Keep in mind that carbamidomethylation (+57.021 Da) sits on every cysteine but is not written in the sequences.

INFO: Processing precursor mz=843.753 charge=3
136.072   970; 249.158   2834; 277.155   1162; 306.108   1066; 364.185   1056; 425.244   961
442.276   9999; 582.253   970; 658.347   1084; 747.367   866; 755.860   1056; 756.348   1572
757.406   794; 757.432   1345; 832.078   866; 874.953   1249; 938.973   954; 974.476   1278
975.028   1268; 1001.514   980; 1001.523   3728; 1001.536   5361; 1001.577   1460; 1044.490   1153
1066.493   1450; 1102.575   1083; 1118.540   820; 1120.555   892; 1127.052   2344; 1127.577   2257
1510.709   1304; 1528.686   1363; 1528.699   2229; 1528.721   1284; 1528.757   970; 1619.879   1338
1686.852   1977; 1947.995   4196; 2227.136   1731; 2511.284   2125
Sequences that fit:
1) LYSW(+31.99)AQERPYTTPFVTDPGLR (90%)
Modified residues: dioxidation on W4
Molecular formula: C116H169N29O35
Theoretical neutral mass: 2528.2336 Da
Bond coverage: 12 of 20
Neutral mass: 2528.237 Da
Order taken from the database: L1-Y2, P9-T11, P13-F14, T16-D17, P18-R21
Labelled peaks: y4 442.276; y6 658.347; y7 757.432; y9 1001.536; y10 1102.575; y14 1619.879; y15^2+ 874.953; y16^2+ 938.973; y17 1947.995; y17^2+ 974.476; y19^2+ 1127.052; b2 277.155; b3 364.185; b4 582.253; b8 1066.493; b12 1528.699; b17^2+ 1044.490; y4-NH3 425.244; y19-NH3^2+ 1118.540; b12-H2O 1510.709; b12-H2O^2+ 755.860; b12-NH3^2+ 756.348; a2 249.158; internal-SW(+31.99) 306.108

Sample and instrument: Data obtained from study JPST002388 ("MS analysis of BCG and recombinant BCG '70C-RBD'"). Conditions of this sample: organism: Mycobacterium bovis BCG; medium: Sauton medium; extract: SDS-PAGE gel band, in-gel trypsin digest. Protease: trypsin. The mass spectrometer was TripleTOF 5600.